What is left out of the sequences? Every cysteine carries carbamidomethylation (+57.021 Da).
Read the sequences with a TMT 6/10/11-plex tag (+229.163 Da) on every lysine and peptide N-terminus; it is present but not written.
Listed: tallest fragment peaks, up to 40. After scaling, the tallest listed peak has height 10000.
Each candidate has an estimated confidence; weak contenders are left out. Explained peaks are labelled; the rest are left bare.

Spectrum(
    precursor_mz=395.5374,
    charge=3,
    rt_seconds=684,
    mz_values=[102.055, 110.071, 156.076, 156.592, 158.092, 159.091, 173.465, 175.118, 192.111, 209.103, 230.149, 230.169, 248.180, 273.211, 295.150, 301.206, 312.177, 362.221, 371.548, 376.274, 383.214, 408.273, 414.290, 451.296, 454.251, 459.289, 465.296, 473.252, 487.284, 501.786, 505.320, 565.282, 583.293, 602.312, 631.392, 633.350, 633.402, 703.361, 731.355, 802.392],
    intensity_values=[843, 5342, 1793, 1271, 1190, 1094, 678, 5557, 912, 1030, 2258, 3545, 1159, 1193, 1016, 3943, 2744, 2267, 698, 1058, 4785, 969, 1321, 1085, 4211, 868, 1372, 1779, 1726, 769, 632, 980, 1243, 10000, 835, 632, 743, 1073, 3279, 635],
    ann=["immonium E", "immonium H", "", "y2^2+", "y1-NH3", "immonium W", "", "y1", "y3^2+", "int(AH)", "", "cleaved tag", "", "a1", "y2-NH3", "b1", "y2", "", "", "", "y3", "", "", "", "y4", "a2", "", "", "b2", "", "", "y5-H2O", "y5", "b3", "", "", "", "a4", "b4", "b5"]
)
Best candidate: AWDEAAHR
Probability: 99%
Chemical formula: C49[13C]4H78N15[15N]O15
Theoretical neutral mass: 1183.5937 Da
Precursor mass error: -2.8 ppm
Matched intensity: 74%
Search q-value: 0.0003
Species: Chaetomium thermophilum
Precursor neutral mass: 1183.590 Da
Order not shown by the fragments: none

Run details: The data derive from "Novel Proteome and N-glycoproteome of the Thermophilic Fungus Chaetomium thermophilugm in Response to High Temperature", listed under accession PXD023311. The sample was obtained from Thermochaetoides thermophila. Protein digestion was performed with trypsin. MS2 spectra: HCD, acquired on Q Exactive Plus.